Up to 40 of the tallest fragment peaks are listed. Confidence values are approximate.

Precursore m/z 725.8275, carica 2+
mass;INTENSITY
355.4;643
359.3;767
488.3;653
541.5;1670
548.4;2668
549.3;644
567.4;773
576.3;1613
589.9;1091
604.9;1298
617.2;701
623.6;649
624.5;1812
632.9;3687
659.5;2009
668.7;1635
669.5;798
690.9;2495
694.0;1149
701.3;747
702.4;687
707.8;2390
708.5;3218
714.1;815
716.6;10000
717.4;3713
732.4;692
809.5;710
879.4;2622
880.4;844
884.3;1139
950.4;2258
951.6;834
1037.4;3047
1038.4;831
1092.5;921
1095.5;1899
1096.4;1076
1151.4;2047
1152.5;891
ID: DALNSAM[+15.9949]DEELAR - 99%
Modifications: oxidation on M7
Calculated monoisotopic mass: 1449.6406 Da
Intensity explained: 53%
Bond coverage: 9 of 12
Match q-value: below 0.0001
Stretches of unproven order: D1-A2, L11-R13
Fragment annotation: {"y3": 359.3, "y4": 488.3, "y5": 617.2, "y6": 732.4, "y7": 879.4, "y8": 950.4, "y9": 1037.4, "y10": 1151.4, "y10^2+": 576.3, "y11^2+": 632.9, "b10": 1092.5, "y10-H2O^2+": 567.4, "y12-H2O^2+": 659.5, "b7-H2O": 701.3, "p-H2O^2+": 716.6, "y7 iso1": 880.4, "y8 iso1": 951.6, "y9 iso1": 1038.4, "y10 iso1": 1152.5}

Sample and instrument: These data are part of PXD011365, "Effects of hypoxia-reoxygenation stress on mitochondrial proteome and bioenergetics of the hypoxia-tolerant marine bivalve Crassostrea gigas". In terms of species, the sample is from Magallana gigas. The digest was prepared with trypsin. The fragment scans are low resolution (about ±0.5 m/z).